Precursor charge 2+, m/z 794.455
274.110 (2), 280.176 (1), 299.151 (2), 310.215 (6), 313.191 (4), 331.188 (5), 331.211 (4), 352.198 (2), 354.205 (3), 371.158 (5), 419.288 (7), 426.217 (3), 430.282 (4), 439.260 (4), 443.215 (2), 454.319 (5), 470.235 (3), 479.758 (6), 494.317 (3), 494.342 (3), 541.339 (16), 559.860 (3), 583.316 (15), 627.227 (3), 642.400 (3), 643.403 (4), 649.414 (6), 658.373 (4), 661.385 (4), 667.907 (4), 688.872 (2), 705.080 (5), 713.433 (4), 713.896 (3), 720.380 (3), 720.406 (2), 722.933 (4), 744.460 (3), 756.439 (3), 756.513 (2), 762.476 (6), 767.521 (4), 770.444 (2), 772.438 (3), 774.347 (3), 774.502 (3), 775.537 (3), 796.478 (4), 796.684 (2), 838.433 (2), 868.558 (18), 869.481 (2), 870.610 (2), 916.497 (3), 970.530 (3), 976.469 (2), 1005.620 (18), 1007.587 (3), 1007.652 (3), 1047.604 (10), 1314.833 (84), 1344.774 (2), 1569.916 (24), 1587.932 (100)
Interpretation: (cam)-SEPVIHTLLPLSPK
Match confidence: moderate
Could also be: SE(cam)PVIHTLLPLSPK (very low)
Measured neutral mass: 1586.895 Da
Explained peaks for the leading candidate:
mz,ion
274.11,b2
310.22,internal PVI
313.19,y3-H2O
371.16,b3
439.26,internal EPVI
470.24,b4
494.32,y9-H2O++
541.34,y5
559.86,y10++
583.32,b5
649.41,y12-NH3++
713.43,y13-H2O++
720.38,b6
767.52,y7
868.56,y8
916.50,b8-H2O
1005.62,y9
1047.60,b9
1314.83,y12
1344.77,b12
1587.93,prec

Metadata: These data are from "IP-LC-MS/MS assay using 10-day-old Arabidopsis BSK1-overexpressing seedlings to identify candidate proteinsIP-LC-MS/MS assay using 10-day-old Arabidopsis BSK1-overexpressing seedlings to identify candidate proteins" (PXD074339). The biological source of the sample is Arabidopsis thaliana. Sample details: material: seedlings; time: 10 days; extract: anti-GFP immunoprecipitation. The protease used was trypsin. Spectra from timsTOF Pro, fragmentation method CID.